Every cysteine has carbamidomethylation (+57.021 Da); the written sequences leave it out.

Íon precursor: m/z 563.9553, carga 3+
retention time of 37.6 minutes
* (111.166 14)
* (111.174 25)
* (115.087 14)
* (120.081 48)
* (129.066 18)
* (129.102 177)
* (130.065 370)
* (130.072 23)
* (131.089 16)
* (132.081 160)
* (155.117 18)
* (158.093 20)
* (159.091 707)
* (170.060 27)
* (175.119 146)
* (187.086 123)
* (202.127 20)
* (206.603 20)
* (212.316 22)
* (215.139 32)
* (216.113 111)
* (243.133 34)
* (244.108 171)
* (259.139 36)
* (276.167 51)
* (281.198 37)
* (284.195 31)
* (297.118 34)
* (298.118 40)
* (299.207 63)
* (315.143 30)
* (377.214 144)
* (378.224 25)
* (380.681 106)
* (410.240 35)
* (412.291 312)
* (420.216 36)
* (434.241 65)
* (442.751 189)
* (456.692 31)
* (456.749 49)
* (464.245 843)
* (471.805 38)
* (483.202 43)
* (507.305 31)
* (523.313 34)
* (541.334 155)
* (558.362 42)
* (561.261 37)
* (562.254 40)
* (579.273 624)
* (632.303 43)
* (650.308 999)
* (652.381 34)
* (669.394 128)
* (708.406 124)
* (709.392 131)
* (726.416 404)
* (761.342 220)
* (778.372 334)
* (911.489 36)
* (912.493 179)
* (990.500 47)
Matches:
1) KGILEQGWQADSTTR (confident, 99%)
Modified residues: none | Monoisotopic mass: 1688.8482 Da | Mass error: -2.4 ppm | Protein match: COP9 signalosome complex subunit 8 (COPS8, Q99627) | Taxon: Homo sapiens | Observed mass: 1688.844 Da | Residues the ladder does not order: K1-I3
Identified fragments:
mz,ion
130.072,y2-17(2+)
158.093,y1-17
159.091,W immonium
175.119,y1
215.139,LE-28 internal
216.113,GW-28 internal
243.133,LE internal
244.108,GW internal
259.139,y2-17
276.167,y2
281.198,b3-18
284.195,GIL internal
299.207,b3
315.143,WQ internal
377.214,y3
380.681,y7-18(2+)
412.291,b4
456.749,b8(2+)
464.245,y4
541.334,b5
561.261,y5-18
579.273,y5
632.303,y6-18
650.308,y6
669.394,b6
708.406,b7-18
709.392,b7-17
726.416,b7
761.342,y7-17
778.372,y7
912.493,b8

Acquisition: Sample: Homo sapiens. Fragmentation was done with HCD.